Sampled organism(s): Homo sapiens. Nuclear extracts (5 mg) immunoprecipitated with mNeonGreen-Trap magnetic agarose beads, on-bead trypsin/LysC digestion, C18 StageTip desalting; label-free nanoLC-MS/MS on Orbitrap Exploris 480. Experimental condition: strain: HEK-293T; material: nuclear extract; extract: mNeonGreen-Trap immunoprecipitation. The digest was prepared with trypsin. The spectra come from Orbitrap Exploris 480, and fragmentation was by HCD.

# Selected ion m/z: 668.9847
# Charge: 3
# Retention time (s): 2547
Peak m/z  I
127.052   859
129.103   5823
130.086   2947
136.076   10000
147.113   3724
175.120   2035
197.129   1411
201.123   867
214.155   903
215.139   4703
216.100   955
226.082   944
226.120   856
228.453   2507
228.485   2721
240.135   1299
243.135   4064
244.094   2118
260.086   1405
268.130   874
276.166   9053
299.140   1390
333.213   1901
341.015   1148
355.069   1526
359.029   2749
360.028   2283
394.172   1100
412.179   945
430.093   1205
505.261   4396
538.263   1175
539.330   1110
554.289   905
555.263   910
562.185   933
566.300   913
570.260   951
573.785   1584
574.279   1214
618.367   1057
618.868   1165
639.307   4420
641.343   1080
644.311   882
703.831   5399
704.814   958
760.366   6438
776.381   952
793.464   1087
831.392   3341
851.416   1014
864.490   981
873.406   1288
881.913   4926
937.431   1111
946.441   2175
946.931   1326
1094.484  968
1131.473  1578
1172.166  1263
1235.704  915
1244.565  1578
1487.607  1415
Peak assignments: 175.120 -> y1; 215.139 -> a2; 216.100 -> int. SAG; 243.135 -> b2; 276.166 -> y2; 538.263 -> y10^2; 573.785 -> y11^2; 639.307 -> y12^2; 644.311 -> y6-NH3; 703.831 -> y13^2; 760.366 -> y14^2; 873.406 -> y16-NH3^2; 881.913 -> y16^2; 937.431 -> y17-H2O^2; 946.441 -> y17^2
Possible peptides:
1. LENELEMAQQSAGGRDTR - 0.99
Mods: none
Elemental formula: C79H133N27O32S
Precursor mass error: -0.4 ppm
Share of listed intensity explained: 37%
Backbone bonds with an ion: 9 of 17
Protein's organism: Homo sapiens
Neutral mass: 2003.932 Da